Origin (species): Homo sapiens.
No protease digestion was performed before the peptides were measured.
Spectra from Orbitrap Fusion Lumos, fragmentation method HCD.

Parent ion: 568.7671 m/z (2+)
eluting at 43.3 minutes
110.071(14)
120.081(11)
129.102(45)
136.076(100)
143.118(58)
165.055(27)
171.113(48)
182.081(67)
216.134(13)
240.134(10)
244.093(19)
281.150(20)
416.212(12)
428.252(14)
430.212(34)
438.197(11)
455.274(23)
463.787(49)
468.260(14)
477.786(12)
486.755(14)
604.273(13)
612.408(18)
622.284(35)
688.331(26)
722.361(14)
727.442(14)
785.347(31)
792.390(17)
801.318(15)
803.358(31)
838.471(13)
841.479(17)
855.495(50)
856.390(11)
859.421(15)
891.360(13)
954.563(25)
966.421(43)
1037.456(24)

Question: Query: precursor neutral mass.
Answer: The calculation (m/z − 1.00728) × 2 returns 1135.520 Da.

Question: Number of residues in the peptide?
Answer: It has 9 residues.

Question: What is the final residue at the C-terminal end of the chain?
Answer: Tyrosine, written Y.

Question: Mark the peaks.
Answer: y1 +Y at 182.081 | y5 at 688.331 | y6 +D at 803.358 | y7 +Y at 966.421 | y8 +A at 1037.456 | b2 +VA at 171.113 | b7 at 792.390 | y6-H2O at 785.347 | a2 at 143.118 | int(SK) at 216.134 | immonium Y at 136.076

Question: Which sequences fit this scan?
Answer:
1. VAYDSKQYY: near certain, 99%

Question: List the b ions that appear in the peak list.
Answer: b2 and b7.

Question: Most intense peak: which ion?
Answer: m/z 136.076, ion immonium Y, the immonium ion of tyrosine.